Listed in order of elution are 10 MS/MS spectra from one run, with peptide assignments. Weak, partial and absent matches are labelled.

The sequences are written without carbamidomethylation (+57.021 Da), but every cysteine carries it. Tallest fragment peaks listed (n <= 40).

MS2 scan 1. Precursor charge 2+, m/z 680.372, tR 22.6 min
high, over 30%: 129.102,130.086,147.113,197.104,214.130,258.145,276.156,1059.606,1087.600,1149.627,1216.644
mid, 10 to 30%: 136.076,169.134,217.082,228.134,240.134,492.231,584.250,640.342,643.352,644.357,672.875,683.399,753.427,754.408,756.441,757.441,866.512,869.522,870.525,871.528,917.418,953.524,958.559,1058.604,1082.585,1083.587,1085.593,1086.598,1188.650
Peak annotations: y1 +K 147.113, y2 +E 276.156, y4 +SE 492.231, b2 +GR 214.130, b6 640.342, b7 +L 753.427, b8 +L 866.512, b10 +SE 1082.585, y1-H2O 129.102, y1-NH3 130.086, y2-H2O 258.145, b2-NH3 197.104, int(SE) 217.082, b10 isotope 1083.587
Candidate sequences:
1. GRPVTELLSEEK via the M+2 peak | 99%
Theoretical neutral mass: 1356.7249 Da; Share of listed intensity explained: 51%

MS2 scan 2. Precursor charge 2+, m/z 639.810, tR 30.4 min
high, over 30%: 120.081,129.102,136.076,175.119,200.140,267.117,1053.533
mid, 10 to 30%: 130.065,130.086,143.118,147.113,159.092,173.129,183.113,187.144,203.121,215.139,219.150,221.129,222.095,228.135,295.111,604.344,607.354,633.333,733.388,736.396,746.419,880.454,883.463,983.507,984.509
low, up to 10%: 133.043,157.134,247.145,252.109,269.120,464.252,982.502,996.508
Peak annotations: y1 +R 175.119, y6 604.344, y7 +E 733.388, y8 +F 880.454, b2 +MY 295.111, a2 267.117, int(LGG) 228.135, F immonium 120.081, Y immonium 136.076
Candidate sequences:
1. MYTFETTLGGR via the M+3 peak | 80%

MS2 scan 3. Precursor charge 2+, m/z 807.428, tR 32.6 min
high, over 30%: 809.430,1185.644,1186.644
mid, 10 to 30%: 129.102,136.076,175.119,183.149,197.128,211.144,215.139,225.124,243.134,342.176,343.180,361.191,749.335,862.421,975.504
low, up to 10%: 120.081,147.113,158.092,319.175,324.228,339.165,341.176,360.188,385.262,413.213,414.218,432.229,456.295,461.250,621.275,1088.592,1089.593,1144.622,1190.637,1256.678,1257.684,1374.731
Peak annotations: y1 +R 175.119, y5 461.250, y6 +C 621.275, y7 +Q 749.335, y8 +L 862.421, y9 +I 975.504, y10 +L 1088.592, y11 +P 1185.644, y12 +A 1256.678, b2 +EL 243.134, y1-NH3 158.092, b2-H2O 225.124, b3-H2O 339.165, a2 215.139, int(PLI) 324.228, y10 isotope 1089.593, y11 isotope 1186.644, y12 isotope 1257.684
Candidate sequences:
1. ELNAPLILQCSAGAR via the M+1 peak | 99%
Theoretical neutral mass: 1611.8403 Da; Share of listed intensity explained: 48%

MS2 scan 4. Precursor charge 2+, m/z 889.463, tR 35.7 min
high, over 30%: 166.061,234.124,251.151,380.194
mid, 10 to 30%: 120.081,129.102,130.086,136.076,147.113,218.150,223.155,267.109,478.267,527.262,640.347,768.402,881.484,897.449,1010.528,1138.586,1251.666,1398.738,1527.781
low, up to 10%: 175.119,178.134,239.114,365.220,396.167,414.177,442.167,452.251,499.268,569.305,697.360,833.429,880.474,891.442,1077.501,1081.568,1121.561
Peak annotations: y1 +K 147.113, y2 +A 218.150, y3 +F 365.220, y4 +S 452.251, b2 +IH 251.151, b3 +E 380.194, b4 +F 527.262, b5 +L 640.347, b6 +Q 768.402, b7 +E 897.449, b8 +L 1010.528, b9 +A 1081.568, y1-H2O 129.102, y1-NH3 130.086, a2 223.155, a4 499.268, int(HE-CO) 239.114, int(HE) 267.109, int(HEF-H2O) 396.167, int(HEF) 414.177, F immonium 120.081
Candidate sequences:
1. IHEFLQELAQNSFAK via the M+3 peak | 98%
Theoretical neutral mass: 1773.9050 Da; Share of listed intensity explained: 62%

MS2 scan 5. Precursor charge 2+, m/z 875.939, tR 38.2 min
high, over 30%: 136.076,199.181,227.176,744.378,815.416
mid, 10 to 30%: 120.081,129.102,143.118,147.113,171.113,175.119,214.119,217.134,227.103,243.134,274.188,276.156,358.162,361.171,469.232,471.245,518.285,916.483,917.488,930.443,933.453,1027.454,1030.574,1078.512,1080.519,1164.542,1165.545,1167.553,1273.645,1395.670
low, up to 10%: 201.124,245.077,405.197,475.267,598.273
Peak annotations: y1 +K 147.113, y2 +E 276.156, y3 +E 405.197, y4 +L 518.285, y6 +PE 744.378, y7 +A 815.416, y8 +D 930.443, y10 +SF 1164.542, b2 +LL 227.176, b4 +ED 471.245, b8 933.453, y1-H2O 129.102, a2 199.181, int(LS) 201.124, int(PE) 227.103, int(LE) 243.134, int(ED) 245.077, int(LED) 358.162, int(PELE) 469.232, int(PELEE) 598.273, F immonium 120.081, y10 isotope 1165.545
Candidate sequences:
1. LLEDLSFDAPELEEK via the M+3 peak | 99%
Theoretical neutral mass: 1746.8564 Da; Share of listed intensity explained: 65%

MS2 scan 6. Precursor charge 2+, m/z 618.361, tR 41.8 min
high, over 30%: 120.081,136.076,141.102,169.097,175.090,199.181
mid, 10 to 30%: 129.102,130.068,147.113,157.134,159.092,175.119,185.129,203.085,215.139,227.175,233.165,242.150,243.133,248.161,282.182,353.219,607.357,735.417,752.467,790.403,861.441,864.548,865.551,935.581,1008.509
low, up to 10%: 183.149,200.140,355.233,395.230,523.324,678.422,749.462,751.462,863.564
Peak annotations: y1 +K 147.113, y2 +T 248.161, y3 +F 395.230, y6 +VAL 678.422, y7 +A 749.462, b2 +MA 203.085, y1-H2O 129.102, a2 175.090, int(AVA) 242.150, int(PAL) 282.182, int(APAL) 353.219, int(ALAV) 355.233, int(PALAVA) 523.324, F immonium 120.081
Candidate sequences:
1. MAPALAVALFTK via the M+3 peak | 90%
Theoretical neutral mass: 1231.6999 Da; Share of listed intensity explained: 35%

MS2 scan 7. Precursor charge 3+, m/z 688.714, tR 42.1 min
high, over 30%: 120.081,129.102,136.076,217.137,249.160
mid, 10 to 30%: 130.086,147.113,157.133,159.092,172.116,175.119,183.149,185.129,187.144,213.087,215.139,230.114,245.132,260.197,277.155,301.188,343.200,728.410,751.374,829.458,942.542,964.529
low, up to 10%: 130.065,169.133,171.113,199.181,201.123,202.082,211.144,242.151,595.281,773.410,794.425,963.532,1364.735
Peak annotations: none
Candidate sequences: not identified

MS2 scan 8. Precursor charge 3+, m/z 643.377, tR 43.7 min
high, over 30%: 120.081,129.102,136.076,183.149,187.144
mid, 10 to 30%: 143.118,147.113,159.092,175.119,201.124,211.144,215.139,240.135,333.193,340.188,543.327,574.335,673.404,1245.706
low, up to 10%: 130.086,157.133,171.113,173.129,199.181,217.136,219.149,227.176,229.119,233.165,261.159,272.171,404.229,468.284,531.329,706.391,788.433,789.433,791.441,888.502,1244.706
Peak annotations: y1 +K 147.113, y2 +W 333.193, y3 +A 404.229, y5 +GL 574.335, y6 +V 673.404, y7 +D 788.433, y11 1244.706, b2 +TL 215.139, y1-H2O 129.102, y1-NH3 130.086, a2 187.144, int(GL-CO) 143.118, int(GL) 171.113, int(LP-CO) 183.149, int(LP) 211.144, int(IF-CO) 233.165, int(IF) 261.159, int(PLE) 340.188, int(PLEK) 468.284, F immonium 120.081, W immonium 159.092, y7 isotope 789.433, y11 isotope 1245.706
Candidate sequences:
1. TLPLEKPIFVDVGLAWK via the M+2 peak | 99%
Theoretical neutral mass: 1925.1026 Da; Share of listed intensity explained: 74%

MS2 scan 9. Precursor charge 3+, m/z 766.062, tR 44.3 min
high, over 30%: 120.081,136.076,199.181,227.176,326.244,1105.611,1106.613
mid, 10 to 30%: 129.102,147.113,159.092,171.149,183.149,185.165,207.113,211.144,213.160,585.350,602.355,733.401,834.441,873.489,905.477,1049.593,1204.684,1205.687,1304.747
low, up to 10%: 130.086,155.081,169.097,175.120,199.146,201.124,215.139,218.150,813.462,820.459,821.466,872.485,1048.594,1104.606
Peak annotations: y1 +K 147.113, y2 +A 218.150, y6 602.355, y8 +TM 834.441, y9 +A 905.477, b2 +LL 227.176, y1-H2O 129.102, y1-NH3 130.086, y2-NH3 201.124, a2 199.181, int(PG) 155.081, int(AP) 169.097, Y immonium 136.076, W immonium 159.092
Candidate sequences:
1. LLGTSAWYAPGTTAATMAEAIAK via the M+1 peak | 90%
Theoretical neutral mass: 2294.1617 Da; Share of listed intensity explained: 47%

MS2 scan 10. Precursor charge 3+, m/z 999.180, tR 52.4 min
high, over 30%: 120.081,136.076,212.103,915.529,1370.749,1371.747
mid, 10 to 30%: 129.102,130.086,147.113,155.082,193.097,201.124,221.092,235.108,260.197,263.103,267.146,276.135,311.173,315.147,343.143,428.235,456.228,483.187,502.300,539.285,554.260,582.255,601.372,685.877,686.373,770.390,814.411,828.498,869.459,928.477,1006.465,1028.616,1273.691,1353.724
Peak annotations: y1 +K 147.113, y2 +L 260.197, y4 +NQ 502.300, y5 +V 601.372, y7 +NL 828.498, y8 +S 915.529, y9 +L 1028.616, y12 +GGM 1273.691, y13 +P 1370.749, y13^2+ 685.877, b2 +GY 221.092, b4 +FD 483.187, b5 +V 582.255, b9 1006.465, y1-H2O 129.102, y1-NH3 130.086, y13-NH3 1353.724, a2 193.097, a5 554.260, int(PG) 155.082, int(LS) 201.124, int(NP) 212.103, int(FD-CO) 235.108, int(FD) 263.103, int(FQ) 276.135, int(VNP) 311.173, int(PGGM) 343.143, int(PGGML) 456.228, int(PNVLD) 539.285, F immonium 120.081, Y immonium 136.076, y13^2+ isotope 686.373, y13 isotope 1371.747
Candidate sequences:
1. GYFDVNPNVLDFQIPGGMLSNLVNQLK via the M+3 peak | 95%
Theoretical neutral mass: 2991.5164 Da; Share of listed intensity explained: 90%

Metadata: Peptides were generated by digestion with trypsin. How were the spectra acquired? On Q Exactive HF, using HCD.